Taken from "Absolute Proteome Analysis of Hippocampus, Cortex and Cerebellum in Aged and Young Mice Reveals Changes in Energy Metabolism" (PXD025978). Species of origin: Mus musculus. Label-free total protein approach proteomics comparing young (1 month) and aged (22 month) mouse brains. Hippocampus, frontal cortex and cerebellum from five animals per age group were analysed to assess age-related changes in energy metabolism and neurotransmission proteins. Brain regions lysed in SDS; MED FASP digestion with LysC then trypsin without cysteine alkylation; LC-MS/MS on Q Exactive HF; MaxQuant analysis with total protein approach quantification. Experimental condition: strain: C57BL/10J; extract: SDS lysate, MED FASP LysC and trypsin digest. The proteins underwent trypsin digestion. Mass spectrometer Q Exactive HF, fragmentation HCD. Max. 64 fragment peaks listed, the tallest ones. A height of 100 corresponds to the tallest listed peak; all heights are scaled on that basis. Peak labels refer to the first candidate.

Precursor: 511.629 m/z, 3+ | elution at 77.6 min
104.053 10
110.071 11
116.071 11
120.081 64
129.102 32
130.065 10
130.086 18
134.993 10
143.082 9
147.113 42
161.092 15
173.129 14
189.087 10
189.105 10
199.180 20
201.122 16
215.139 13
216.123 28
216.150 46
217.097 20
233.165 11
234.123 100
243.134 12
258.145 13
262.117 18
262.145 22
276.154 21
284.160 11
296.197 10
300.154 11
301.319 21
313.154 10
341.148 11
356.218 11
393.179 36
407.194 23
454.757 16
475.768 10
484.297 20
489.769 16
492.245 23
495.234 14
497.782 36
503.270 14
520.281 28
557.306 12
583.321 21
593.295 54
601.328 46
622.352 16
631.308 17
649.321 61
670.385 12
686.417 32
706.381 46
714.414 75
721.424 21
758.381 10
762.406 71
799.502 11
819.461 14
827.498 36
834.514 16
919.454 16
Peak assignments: 104.05 -> imm. M | 129.10 -> y(1)-H2O | 130.09 -> y(1)-NH3 | 147.11 -> y(1) | 393.18 -> y(3) | 492.25 -> y(4) | 583.32 -> b(5)-H2O | 593.30 -> y(5) | 601.33 -> b(5) | 686.42 -> a(6) | 706.38 -> y(6) | 714.41 -> b(6) | 799.50 -> a(7) | 819.46 -> y(7) | 827.50 -> b(7)
Proposed sequence: LRETTIIITVMDK
Reliability: near certain
Next best: none
PTMs: none; Molecular formula: C67H121N17O21S; Share of listed intensity explained: 33%; Backbone bonds with an ion: 7 of 12; Protein match: Synaptotagmin-7 (Syt7, Q9R0N7); Taxon: Mus musculus